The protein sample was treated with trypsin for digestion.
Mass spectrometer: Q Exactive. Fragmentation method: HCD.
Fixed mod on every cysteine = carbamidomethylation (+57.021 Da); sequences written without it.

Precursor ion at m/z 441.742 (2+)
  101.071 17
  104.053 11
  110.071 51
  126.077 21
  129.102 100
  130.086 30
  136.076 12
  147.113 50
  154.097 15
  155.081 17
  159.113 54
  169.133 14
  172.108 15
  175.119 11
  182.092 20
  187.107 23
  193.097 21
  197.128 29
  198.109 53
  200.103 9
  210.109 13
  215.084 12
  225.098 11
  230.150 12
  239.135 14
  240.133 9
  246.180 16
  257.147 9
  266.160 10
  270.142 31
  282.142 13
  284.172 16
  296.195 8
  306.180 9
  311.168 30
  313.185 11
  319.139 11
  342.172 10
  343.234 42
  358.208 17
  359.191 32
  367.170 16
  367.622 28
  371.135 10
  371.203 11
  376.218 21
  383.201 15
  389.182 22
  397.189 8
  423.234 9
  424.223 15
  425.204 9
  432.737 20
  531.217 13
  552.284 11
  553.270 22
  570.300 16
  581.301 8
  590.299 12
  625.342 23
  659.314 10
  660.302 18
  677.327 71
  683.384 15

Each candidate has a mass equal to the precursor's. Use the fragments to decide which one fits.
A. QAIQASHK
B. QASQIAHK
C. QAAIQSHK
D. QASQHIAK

Select A (QAIQASHK). Matched fragment ions of the b and y series: 7 for A, 4 for B, 5 for C and 3 for D.

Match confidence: 99%
Fragment ions: y1 (147.113), y2 (284.172), y3 (371.203), y5 (570.300), y6 (683.384), b2 (200.103), b3 (313.185), y1-H2O (129.102), y1-NH3 (130.086), y2-H2O (266.160), y5-H2O (552.284), y5-NH3 (553.270), b2-H2O (182.092), b4-H2O (423.234), b4-NH3 (424.223), b6-H2O (581.301), a1 (101.071), a2 (172.108), precursor-H2O^2 (432.737), H immonium (110.071)